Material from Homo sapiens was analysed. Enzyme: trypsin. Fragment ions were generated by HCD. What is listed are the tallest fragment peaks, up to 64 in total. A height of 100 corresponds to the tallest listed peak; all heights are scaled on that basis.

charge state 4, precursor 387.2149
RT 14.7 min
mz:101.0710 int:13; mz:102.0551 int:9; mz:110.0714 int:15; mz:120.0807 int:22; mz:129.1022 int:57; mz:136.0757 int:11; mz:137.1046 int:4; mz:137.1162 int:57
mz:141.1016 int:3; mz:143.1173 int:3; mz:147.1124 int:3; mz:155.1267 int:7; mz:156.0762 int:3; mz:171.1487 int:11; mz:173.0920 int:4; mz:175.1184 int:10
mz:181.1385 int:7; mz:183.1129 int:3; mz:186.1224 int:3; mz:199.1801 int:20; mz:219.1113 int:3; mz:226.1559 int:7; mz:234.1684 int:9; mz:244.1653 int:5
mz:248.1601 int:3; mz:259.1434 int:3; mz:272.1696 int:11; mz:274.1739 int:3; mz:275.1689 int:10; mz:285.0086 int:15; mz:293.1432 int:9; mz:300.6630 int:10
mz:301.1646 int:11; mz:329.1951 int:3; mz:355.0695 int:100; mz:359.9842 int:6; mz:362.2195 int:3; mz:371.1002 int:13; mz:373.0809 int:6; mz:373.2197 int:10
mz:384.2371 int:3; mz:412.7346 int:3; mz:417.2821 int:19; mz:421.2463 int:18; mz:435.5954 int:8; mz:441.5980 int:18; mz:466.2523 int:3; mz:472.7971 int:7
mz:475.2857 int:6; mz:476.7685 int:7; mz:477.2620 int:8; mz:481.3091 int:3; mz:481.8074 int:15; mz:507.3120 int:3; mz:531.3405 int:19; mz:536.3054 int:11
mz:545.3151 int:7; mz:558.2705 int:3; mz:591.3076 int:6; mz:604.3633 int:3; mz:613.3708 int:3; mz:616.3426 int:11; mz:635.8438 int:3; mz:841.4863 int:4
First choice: KFAETQPKKDTPR (99%)
Mods: none; Elemental formula: C68H112N20O21; Calculated monoisotopic mass: 1544.8311 Da; Mass error: -0.4 ppm; Explained intensity: 21%; Protein match: Elongation factor 1-gamma (EEF1G, P26641); Organism: Homo sapiens; Observed mass: 1544.830 Da; Residues whose order the peaks leave open: K1-F2, E4-Q6, P7-K8, K9-D10
Ion assignments: 101.07 is immonium Q | 102.06 is immonium E | 120.08 is immonium F | 175.12 is y1 | 259.14 is b2-17 | 272.17 is y2 | 300.66 is y10^4 | 329.20 is b3-18 | 373.22 is y3 | 412.73 is y7-17^2 | 421.25 is y7^2 | 476.77 is y8-17^2 | 591.31 is y10-18^2 | 616.34 is y5 | 635.84 is y11^2 | 841.49 is y7